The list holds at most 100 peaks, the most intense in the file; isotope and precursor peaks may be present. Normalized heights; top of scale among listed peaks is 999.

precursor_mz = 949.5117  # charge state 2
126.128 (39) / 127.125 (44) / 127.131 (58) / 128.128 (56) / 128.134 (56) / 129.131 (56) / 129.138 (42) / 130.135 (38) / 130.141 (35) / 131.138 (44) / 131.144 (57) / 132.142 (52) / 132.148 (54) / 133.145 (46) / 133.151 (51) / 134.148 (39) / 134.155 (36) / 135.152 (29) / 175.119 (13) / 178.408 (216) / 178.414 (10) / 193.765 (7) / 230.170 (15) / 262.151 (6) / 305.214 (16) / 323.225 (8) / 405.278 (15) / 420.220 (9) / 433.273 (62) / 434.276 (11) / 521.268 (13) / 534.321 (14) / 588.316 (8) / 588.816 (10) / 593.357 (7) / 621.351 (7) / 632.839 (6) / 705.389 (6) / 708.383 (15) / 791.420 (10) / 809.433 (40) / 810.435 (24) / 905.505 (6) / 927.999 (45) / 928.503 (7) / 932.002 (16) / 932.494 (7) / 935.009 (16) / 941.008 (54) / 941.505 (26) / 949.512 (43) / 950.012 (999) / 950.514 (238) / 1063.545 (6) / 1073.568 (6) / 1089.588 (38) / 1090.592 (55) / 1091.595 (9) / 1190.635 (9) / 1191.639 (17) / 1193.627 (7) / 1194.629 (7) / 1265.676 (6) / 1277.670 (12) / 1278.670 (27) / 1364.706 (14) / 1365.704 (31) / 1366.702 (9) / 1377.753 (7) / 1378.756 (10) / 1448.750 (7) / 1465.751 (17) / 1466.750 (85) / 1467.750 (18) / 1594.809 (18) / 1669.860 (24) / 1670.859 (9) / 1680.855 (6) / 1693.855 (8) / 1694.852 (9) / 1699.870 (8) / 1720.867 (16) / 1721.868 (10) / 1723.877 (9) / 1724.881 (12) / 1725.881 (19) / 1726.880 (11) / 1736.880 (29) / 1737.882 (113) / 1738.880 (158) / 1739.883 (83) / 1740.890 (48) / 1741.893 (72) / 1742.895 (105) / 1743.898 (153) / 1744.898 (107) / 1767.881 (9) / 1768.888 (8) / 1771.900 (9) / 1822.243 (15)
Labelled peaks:
| m/z | ion |
|---|---|
| 433.273 | b1 |
| 127.131 | reporter ion |
| 131.144 | reporter ion |
| 128.134 | reporter ion |
| 129.131 | reporter ion |
| 128.128 | reporter ion |
| 132.148 | reporter ion |
| 132.142 | reporter ion |
| 133.151 | reporter ion |
| 133.145 | reporter ion |
| 131.138 | reporter ion |
| 127.125 | reporter ion |
| 949.512 | p++ |
| 129.138 | reporter ion |
| 809.433 | b5 |
| 126.128 | reporter ion |
| 134.148 | reporter ion |
| 130.135 | reporter ion |
| 1089.588 | y11 |
| 134.155 | reporter ion |
| 130.141 | reporter ion |
| 135.152 | reporter ion |
| 810.435 | b5 iso1 |
| 1465.751 | y15 |
| 305.214 | cleaved tag |
| 405.278 | a1 |
| 708.383 | b4 |
| 534.321 | b2 |
| 1364.706 | y14 |
| 521.268 | y5 |
| 175.119 | y1 |
| 1277.670 | y13 |
| 434.276 | b1 iso1 |
| 791.420 | b5-H2O |
| 1378.756 | b11 iso1 |
| 420.220 | y4 |
| 1190.635 | y12 |
| 621.351 | b3 |
| 593.357 | a3 |
| 1377.753 | b11 |
| 1193.627 | b9 |
| 1194.629 | b9 iso1 |
| 705.389 | y7 |
| 905.505 | y9 |
| 262.151 | y2 |
Top hit: (tmtpro)-QTSSTPSSLALTSASR - 0.99
Chemical formula: C72[13C]7H137N21[15N]2O30
Monoisotopic mass: 1897.0077 Da
Precursor error: +0.6 ppm
Explained intensity: 29%
Cleavages seen: 11 of 15
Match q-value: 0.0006
Organism: Homo sapiens

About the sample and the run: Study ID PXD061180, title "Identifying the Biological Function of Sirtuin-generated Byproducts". The sample derives from Homo sapiens. Protein digestion was performed with trypsin. Measured on Orbitrap Fusion Lumos (HCD).